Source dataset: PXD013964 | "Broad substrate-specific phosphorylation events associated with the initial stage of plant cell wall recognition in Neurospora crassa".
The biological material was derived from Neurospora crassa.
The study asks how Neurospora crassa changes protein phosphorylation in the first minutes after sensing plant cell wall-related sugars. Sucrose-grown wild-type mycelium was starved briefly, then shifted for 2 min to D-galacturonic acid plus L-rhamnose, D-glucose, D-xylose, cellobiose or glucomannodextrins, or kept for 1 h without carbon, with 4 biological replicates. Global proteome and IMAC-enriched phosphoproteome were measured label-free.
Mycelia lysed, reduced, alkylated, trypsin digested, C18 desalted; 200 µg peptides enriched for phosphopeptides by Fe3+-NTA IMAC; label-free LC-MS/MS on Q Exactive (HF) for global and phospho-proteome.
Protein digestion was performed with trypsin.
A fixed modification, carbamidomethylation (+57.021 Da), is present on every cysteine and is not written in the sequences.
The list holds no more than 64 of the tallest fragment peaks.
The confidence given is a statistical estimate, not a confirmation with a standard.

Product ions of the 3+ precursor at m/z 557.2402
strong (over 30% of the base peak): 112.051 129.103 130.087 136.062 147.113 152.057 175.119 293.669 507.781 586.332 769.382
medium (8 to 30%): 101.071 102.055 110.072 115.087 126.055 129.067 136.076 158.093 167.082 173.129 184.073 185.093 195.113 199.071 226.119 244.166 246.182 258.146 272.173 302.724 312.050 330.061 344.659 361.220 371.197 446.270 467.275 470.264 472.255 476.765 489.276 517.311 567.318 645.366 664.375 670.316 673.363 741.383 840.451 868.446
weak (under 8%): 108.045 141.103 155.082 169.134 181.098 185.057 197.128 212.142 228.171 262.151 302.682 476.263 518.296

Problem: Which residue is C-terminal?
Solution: Arginine, R.

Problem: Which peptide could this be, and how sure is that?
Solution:
#1 SGLQEDS[Phospho]EASPQVSR (confidence 0.95)

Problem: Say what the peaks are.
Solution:
  175.119 y1
  262.151 y2
  361.220 y3
  489.276 y4
  586.332 y5
  293.669 y5^2+
  673.363 y6
  258.146 b3
  158.093 y1-NH3
  472.255 y4-NH3
  101.071 Imm-Q
  102.055 Imm-E

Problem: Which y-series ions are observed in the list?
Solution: y1, y2, y3, y4, y5 and y6.

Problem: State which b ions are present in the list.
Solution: b3.

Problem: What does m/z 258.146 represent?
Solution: m/z 258.146 is assigned as b3, that is, the first 3 residues (SGL), charge 1+.

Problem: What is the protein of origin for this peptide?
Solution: Enhancer of mRNA-decapping protein 3 (NCU00427, Q7RXT2), residues 226 to 240.